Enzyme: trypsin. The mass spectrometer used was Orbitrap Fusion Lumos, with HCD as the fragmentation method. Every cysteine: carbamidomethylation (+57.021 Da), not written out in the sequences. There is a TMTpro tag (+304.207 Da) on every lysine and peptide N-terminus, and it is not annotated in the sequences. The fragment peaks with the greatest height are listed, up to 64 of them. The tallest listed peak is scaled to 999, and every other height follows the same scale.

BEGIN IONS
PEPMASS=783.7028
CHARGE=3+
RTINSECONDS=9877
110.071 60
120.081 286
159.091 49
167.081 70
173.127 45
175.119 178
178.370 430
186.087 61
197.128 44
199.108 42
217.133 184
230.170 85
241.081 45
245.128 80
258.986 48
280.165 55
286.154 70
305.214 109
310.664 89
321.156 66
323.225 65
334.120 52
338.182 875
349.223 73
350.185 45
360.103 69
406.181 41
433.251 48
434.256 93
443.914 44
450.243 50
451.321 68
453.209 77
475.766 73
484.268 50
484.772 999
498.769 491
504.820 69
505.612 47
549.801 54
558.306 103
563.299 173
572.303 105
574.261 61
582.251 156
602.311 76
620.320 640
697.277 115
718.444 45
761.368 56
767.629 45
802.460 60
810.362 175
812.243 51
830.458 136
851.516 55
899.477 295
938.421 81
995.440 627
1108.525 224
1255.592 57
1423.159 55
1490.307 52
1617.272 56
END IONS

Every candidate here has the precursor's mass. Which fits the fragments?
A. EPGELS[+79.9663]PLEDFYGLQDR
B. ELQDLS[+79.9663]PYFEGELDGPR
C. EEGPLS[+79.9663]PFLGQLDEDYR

Chosen: C (EEGPLS[+79.9663]PFLGQLDEDYR). Matched ions (b and y): 4 for A, 2 for B and 14 for C.

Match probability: 99%
Fragment annotation:
175.12 y1
338.18 y2
453.21 y3
582.25 y4
697.28 y5
810.36 y6
938.42 y7
995.44 y8
1108.53 y9
1255.59 y10
434.26 b1
563.30 b2
620.32 b3
830.46 b5
321.16 y2-NH3
602.31 b3-H2O
899.48 b6-H3PO4
802.46 a5
186.09 int GQ
217.13 int PF-CO
245.13 int PF
360.10 int DED
120.08 immonium F
305.21 tag ion